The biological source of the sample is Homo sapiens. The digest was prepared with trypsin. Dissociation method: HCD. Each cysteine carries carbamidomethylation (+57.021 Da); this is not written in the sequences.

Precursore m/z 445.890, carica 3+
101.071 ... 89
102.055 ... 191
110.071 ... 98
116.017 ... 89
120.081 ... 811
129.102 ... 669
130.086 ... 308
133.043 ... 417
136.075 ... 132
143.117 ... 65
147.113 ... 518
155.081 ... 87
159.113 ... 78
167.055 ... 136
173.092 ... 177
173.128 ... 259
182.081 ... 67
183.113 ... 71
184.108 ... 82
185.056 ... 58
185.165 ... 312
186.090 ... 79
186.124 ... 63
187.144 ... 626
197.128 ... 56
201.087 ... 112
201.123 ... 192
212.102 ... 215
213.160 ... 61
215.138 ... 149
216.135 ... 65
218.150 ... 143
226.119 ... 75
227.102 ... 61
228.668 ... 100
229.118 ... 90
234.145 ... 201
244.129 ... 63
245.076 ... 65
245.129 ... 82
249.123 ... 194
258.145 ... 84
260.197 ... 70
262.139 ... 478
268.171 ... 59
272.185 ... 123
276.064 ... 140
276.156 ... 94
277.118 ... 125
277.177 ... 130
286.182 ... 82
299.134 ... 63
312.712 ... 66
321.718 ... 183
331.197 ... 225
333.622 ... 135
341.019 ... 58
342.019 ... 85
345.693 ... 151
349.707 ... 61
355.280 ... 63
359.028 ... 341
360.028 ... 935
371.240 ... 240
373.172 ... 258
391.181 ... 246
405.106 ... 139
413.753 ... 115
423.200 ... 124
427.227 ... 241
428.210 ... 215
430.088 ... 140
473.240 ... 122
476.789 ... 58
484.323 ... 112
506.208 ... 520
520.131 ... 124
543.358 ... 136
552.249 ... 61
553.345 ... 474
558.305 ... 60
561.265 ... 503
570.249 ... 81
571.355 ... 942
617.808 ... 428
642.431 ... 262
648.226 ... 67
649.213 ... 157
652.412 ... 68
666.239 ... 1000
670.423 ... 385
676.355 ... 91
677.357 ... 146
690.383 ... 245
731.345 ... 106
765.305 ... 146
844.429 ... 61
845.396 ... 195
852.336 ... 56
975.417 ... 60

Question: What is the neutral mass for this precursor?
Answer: It comes to 1334.648 Da, via (m/z − 1.00728) × 3.

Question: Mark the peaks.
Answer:
- 666.239: y(5)
- 571.355: b(5)
- 129.102: y(1)-H2O
- 187.144: a(2)
- 506.208: y(4)
- 147.113: y(1)
- 561.265: y(9)²⁺
- 262.139: y(2)
- 553.345: b(5)-H2O
- 617.808: y(10)²⁺
- 133.043: C(cam) immonium
- 670.423: b(6)
- 130.086: y(1)-NH3
- 642.431: a(6)
- 173.128: internal IS-CO
- 373.172: y(3)-H2O
- 391.181: y(3)
- 371.240: b(3)
- 201.123: internal IS
- 102.055: E immonium
- 649.213: y(5)-NH3
- 215.138: b(2)
- 765.305: y(6)
- 276.064: internal CD
- 405.106: internal CDE
- 543.358: a(5)
- 333.622: y(5)²⁺
- 277.177: b(5)-H2O²⁺
- 520.131: internal CDED
- 473.240: b(8)²⁺
- 484.323: b(4)
- 286.182: b(5)²⁺
- 183.113: internal IS-H2O
- 652.412: b(6)-H2O
- 648.226: y(5)-H2O
- 245.076: internal DE
- 186.124: b(3)²⁺
- 244.129: y(2)-H2O
- 852.336: y(7)
- 197.128: b(2)-H2O

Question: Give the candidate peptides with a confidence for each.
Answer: TLRISVCDEDK
Posterior probability: 99%
Close rivals: -

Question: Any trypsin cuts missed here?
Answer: 1 missed, following R3.

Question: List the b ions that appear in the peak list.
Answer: b2, b3, b4, b5, b6 and b8.